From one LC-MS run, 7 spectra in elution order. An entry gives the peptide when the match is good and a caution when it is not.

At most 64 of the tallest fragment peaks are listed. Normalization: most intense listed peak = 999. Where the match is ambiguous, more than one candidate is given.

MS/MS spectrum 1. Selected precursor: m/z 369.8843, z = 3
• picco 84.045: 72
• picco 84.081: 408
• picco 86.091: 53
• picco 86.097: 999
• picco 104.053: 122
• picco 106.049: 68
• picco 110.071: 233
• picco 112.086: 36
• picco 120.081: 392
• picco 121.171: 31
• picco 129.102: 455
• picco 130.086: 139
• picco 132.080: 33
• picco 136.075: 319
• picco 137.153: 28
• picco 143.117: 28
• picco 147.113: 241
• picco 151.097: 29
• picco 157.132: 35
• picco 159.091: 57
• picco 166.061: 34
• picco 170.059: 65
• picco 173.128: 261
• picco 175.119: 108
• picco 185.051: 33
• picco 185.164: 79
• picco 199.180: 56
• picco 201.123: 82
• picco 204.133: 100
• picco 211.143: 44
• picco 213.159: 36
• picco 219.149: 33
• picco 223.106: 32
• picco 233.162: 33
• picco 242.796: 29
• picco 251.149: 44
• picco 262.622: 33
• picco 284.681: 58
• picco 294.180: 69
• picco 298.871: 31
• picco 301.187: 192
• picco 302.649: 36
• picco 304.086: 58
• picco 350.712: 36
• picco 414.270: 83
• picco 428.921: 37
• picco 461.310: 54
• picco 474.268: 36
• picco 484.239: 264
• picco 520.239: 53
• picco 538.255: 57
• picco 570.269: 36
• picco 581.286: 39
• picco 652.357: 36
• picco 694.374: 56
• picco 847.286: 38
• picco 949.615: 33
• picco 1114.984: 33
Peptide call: KPE[Methyl]DPILPGK
Confidence in the match: 0.70
Next best: KPED[Methyl]PILPGK (prob. 0.15)
Localization is not certain.
Observed mass: 1106.631 Da
Fragment assignments (top candidate): imm. K-NH3 (84.081), imm. L/I (86.097), y1-H2O (129.102), y1-NH3 (130.086), y1 (147.113), y3^2 (151.097), y2 (204.133), y3 (301.187), y4 (414.270), b4 (484.239), b5 (581.286), b6 (694.374)

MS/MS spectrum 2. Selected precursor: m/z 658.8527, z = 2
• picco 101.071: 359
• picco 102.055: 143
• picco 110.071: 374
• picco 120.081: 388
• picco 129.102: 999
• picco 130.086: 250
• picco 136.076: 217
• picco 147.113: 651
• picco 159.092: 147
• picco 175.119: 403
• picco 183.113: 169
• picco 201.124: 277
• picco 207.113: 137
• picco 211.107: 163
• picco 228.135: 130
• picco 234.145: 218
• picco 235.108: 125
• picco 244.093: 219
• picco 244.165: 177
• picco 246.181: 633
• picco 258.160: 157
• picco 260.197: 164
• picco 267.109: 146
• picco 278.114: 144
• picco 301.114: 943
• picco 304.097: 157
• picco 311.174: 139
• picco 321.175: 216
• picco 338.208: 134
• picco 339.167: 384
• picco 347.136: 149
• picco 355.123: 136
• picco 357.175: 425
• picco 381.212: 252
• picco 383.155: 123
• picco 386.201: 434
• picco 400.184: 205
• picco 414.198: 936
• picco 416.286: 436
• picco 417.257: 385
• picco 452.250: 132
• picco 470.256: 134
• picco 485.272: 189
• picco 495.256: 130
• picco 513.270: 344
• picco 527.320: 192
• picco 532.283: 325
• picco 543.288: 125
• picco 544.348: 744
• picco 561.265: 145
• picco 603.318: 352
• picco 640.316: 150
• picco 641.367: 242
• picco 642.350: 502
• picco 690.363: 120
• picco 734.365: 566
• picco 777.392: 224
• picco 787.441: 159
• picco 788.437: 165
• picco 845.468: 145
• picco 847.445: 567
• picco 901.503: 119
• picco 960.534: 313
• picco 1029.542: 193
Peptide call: EVQLLMAN[Deamidated]NKR
Confidence in the match: 0.98
Next best: none found
Formula: C55H97N17O18S
Observed mass: 1315.691 Da
Fragment assignments: imm. Q (101.071), a1 (102.055), y1 (175.119), a2 (201.124), b2-H2O (211.107), internal AN[Deamidated]N (301.114), b3-H2O (339.167), b3 (357.175), y3 (417.257), b4-H2O (452.250), b4 (470.256), y4 (532.283), y5 (603.318), y6 (734.365), y7 (847.445), y8 (960.534)

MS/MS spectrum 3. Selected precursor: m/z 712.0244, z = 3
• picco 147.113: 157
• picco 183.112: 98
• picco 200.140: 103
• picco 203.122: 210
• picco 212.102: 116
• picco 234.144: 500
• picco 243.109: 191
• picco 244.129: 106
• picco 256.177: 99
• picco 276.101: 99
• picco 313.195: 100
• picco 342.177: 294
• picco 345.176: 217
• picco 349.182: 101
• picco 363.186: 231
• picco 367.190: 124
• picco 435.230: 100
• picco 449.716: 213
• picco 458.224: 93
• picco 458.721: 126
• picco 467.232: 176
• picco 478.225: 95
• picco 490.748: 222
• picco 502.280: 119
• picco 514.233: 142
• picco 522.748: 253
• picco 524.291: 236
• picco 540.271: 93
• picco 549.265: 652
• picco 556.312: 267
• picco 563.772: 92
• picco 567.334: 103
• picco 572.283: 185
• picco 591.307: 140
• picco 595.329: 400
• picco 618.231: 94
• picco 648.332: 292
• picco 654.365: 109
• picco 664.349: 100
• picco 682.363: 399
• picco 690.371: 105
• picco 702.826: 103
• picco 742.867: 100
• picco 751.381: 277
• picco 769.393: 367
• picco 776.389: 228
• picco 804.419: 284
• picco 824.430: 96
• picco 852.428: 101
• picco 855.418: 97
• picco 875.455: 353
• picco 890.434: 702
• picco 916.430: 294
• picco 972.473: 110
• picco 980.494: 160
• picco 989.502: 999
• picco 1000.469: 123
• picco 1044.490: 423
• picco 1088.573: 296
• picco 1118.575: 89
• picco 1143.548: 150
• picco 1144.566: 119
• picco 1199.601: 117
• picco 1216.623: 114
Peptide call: RVGPNASSM[Oxidation]QVVNQVWESK picked at isotope +2
Confidence in the match: 0.99
Next best: none found
Formula: C90H146N28O30S
Observed mass: 2133.051 Da (M+2 peak)
Fragment assignments: y1 (147.113), internal PN (212.102), y2 (234.144), internal NQ (243.109), b2 (256.177), internal M[Oxidation]Q (276.101), b3 (313.195), internal VNQ (342.177), y3-H2O (345.176), y3 (363.186), b9-H2O^2 (449.716), b9^2 (458.721), b10-NH3^2 (514.233), b10^2 (522.748), b5 (524.291), y4 (549.265), b11-NH3^2 (563.772), a6 (567.334), b11^2 (572.283), b6 (595.329), y5 (648.332), a7 (654.365), b7-H2O (664.349), b7 (682.363), b14^2 (742.867), b8-H2O (751.381), b8 (769.393), y6 (776.389), b9-CH4SO (852.428), y7 (890.434), b9 (916.430), y8-NH3 (972.473), b10-CH4SO (980.494), y8 (989.502), b10 (1044.490), y9 (1088.573), b11 (1143.548), y10-NH3 (1199.601), y10 (1216.623)

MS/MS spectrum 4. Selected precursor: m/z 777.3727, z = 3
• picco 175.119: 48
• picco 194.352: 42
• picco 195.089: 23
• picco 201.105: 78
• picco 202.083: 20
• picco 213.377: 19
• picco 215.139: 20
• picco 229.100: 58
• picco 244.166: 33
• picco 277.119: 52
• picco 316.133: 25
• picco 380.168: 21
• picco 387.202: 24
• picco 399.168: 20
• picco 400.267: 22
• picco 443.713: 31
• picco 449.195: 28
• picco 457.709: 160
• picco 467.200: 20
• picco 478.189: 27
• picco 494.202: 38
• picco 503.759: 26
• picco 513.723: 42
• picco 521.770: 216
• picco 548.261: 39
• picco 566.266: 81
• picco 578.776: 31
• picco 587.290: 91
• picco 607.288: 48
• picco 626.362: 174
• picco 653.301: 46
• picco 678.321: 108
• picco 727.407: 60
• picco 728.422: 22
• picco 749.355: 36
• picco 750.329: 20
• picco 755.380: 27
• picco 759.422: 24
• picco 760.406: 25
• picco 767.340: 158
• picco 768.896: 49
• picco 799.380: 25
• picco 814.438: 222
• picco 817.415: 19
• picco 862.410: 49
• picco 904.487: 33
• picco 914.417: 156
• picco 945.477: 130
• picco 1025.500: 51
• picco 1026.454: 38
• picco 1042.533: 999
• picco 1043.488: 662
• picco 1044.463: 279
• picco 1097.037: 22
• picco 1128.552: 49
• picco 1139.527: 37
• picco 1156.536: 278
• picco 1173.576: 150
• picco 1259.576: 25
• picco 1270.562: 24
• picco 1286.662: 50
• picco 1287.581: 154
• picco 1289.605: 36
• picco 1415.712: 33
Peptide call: HGANSVSNFEIMPMSTPERPK picked at isotope +1
Confidence in the match: 0.99
Next best: none found
Formula: C99H157N29O32S2
Observed mass: 2329.096 Da (M+1 peak)
Fragment assignments: b2 (195.089), internal MP-CO (201.105), internal NS (202.083), internal MP (229.100), y2 (244.166), internal FE (277.119), internal PMS (316.133), b4 (380.168), y3 (400.267), b5-H2O (449.195), b9^2 (457.709), b5 (467.200), b10-NH3^2 (513.723), y9^2 (521.770), b6-H2O (548.261), b6 (566.266), b11^2 (578.776), y10^2 (587.290), y5 (626.362), b7 (653.301), y6 (727.407), b8 (767.340), y7 (814.438), b9 (914.417), y8 (945.477), y9-NH3 (1025.500), y9 (1042.533), b19^2 (1043.488), b11-NH3 (1139.527), b11 (1156.536), y10 (1173.576), a12 (1259.576), b12-NH3 (1270.562), y11 (1286.662), b12 (1287.581), y12 (1415.712)

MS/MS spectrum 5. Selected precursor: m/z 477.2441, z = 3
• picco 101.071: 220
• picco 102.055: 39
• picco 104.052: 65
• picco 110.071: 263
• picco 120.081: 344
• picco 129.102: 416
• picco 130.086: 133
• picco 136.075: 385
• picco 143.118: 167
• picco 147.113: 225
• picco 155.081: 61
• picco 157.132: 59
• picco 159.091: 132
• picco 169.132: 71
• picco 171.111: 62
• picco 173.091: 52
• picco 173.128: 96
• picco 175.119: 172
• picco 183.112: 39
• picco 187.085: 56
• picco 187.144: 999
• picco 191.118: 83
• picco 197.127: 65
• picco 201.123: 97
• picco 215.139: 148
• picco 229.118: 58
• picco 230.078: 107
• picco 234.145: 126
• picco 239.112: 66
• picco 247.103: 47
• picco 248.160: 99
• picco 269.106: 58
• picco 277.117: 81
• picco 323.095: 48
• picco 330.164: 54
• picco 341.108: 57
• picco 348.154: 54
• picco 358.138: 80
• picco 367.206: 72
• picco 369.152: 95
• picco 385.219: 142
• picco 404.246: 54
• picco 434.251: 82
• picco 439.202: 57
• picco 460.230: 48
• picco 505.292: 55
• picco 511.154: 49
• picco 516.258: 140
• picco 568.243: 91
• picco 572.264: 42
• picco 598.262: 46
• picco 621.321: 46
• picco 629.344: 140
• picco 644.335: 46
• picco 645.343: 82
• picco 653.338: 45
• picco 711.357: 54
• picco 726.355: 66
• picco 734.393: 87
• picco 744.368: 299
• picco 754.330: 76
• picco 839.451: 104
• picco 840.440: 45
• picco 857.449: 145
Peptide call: TLDNQLDLMHTK picked at isotope +1
Confidence in the match: 0.99
Next best: none found
Formula: C60H101N17O21S
Observed mass: 1428.710 Da (M+1 peak)
Fragment assignments: imm. Q (101.071), imm. M (104.052), imm. H (110.071), y1-H2O (129.102), y1-NH3 (130.086), y1 (147.113), a2 (187.144), b2-H2O (197.127), internal LD-CO (201.123), b2 (215.139), internal LD (229.118), internal DN (230.078), internal HT (239.112), y2 (248.160), internal MH (269.106), b3 (330.164), y3-H2O (367.206), y3 (385.219), y4 (516.258), b5 (572.264), y5 (629.344), y6-H2O (726.355), y6 (744.368), y7 (857.449)

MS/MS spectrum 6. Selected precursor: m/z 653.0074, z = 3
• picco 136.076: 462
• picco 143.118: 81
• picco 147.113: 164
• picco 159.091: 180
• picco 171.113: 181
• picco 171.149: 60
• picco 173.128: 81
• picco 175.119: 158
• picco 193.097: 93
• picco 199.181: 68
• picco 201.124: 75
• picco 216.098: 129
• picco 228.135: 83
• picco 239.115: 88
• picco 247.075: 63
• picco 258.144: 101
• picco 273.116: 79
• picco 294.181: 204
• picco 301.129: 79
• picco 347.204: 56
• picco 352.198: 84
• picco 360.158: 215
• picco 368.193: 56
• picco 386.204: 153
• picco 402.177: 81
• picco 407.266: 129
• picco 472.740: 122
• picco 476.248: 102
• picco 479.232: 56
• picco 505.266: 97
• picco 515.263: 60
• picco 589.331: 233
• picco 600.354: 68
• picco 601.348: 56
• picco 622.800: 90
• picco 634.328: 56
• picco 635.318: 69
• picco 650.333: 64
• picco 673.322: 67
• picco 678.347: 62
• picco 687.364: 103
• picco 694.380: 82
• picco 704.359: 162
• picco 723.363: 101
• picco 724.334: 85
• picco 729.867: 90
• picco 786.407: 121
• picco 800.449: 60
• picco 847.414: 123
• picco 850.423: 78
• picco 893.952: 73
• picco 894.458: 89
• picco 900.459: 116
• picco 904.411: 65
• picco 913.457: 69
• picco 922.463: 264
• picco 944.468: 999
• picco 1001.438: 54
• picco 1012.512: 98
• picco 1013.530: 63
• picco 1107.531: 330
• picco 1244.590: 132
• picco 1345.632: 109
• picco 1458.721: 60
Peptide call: IGSQILTHYPE[Methyl]DIETAR
Confidence in the match: 0.90
Next best: none found
Formula: C86H137N23O29
Observed mass: 1956.000 Da
Fragment assignments: imm. Y (136.076), a2 (143.118), b2 (171.113), y1 (175.119), internal SQ (216.098), internal TH (239.115), b3 (258.144), internal HY (301.129), y3 (347.204), internal LTH (352.198), b4-H2O (368.193), b4 (386.204), internal THY (402.177), y8^2 (472.740), y4 (476.248), internal LTHY (515.263), y5 (589.331), y10^2 (622.800), y11^2 (673.322), y6 (704.359), y12^2 (729.867), y13^2 (786.407), y7 (847.414), y15^2 (893.952), y15^2+i (894.458), y16-H2O^2 (913.457), y16^2 (922.463), y8 (944.468), y9 (1107.531), y10 (1244.590), y11 (1345.632), y12 (1458.721)

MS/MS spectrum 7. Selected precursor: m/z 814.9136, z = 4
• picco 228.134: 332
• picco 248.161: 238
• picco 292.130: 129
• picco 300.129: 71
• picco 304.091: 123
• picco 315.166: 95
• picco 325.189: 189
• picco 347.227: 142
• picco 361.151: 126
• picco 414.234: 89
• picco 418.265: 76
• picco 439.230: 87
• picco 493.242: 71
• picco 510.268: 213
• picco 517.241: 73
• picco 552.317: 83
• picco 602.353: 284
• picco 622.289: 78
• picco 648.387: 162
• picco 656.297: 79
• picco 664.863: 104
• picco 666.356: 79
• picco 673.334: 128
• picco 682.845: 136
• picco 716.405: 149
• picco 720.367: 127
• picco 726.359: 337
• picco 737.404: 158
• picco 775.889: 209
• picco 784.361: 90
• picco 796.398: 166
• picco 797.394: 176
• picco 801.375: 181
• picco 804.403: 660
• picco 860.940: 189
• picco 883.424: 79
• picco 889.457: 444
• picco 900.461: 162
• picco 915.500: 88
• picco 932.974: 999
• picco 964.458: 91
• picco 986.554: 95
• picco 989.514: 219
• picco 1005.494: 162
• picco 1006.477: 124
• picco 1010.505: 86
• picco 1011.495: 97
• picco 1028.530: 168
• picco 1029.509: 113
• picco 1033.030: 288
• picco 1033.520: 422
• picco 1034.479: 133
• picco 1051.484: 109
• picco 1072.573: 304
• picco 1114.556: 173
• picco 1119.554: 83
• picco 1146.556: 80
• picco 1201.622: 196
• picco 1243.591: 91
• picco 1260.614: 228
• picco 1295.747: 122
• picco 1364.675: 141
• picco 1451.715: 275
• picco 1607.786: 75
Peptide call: NLPINNAYQYSISGLGVSYEGGNKNPSAVTK picked at isotope +1
Confidence in the match: 0.98
Next best: none found
Formula: C143H223N39O48
Observed mass: 3255.625 Da (M+1 peak)
Fragment assignments: b2 (228.134), y2 (248.161), internal YQ (292.130), internal NNA (300.129), internal SGLG (315.166), b3 (325.189), y3 (347.227), y8-NH3^2 (414.234), y4 (418.265), internal PINN (439.230), internal PINNA (510.268), b5 (552.317), y6 (602.353), b6 (666.356), internal PINNAY (673.334), y13^2 (682.845), y7 (716.405), b7-NH3 (720.367), y14^2 (726.359), b7 (737.404), y15^2 (775.889), y16^2 (804.403), y17^2 (860.940), b8-NH3 (883.424), y18^2 (889.457), b8 (900.461), y19^2 (932.974), y20^2 (989.514), b9-H2O (1010.505), b9-NH3 (1011.495), b9 (1028.530), y21^2 (1033.030), y11 (1072.573), y22^2 (1114.556), y12 (1201.622), b11-H2O (1260.614), y13 (1364.675), y14 (1451.715), y16 (1607.786)

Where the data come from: The material is from Maribacter sp. MAR_2009_72. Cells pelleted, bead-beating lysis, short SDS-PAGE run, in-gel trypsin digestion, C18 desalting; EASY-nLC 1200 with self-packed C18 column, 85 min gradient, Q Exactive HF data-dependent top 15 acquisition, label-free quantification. Experimental condition: strain: MAR_2009_72 (DSM 29384); material: cells; medium: HaHa_100V with 0.3 g/L casamino acids; treatment: galactose; dose: 2 g/L; time: harvest at OD600 0.25. Proteins were digested with trypsin. Setup: Q Exactive HF, HCD.